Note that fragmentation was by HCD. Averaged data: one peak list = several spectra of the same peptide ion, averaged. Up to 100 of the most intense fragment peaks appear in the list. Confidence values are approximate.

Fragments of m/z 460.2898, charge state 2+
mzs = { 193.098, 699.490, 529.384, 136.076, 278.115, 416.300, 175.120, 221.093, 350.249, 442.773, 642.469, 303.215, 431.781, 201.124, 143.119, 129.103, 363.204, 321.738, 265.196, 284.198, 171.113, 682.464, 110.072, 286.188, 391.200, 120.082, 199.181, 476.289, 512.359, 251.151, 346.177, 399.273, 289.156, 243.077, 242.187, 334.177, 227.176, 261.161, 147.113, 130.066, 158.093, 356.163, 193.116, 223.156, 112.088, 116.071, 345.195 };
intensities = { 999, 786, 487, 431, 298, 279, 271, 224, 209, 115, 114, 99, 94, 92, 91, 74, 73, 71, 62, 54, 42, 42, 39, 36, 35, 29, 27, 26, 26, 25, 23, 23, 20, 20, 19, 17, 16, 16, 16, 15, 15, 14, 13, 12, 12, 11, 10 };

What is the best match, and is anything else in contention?
GYGLLLKR, probability 0.99

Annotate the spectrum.
ion	m/z
y1+	175.120
y2+	303.215
y3+	416.300
y4+	529.384
y4++	265.196
y5+	642.469
y5++	321.738
y6+	699.490
y6++	350.249
y7++	431.781
b2+	221.093
b3+	278.115
b4+	391.200
y1-NH3+	158.093
y2-NH3+	286.188
y3-NH3+	399.273
y4-NH3+	512.359
y6-NH3+	682.464
a2+	193.098
a4+	363.204
internal-GL-CO	143.119
internal-GL	171.113
internal-LL-CO	199.181
internal-LL	227.176
internal-LK	242.187
internal-GLL	284.198
internal-YGL	334.177
immonium R-NH3	112.088
immonium Y	136.076

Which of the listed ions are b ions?
b2, b3 and b4.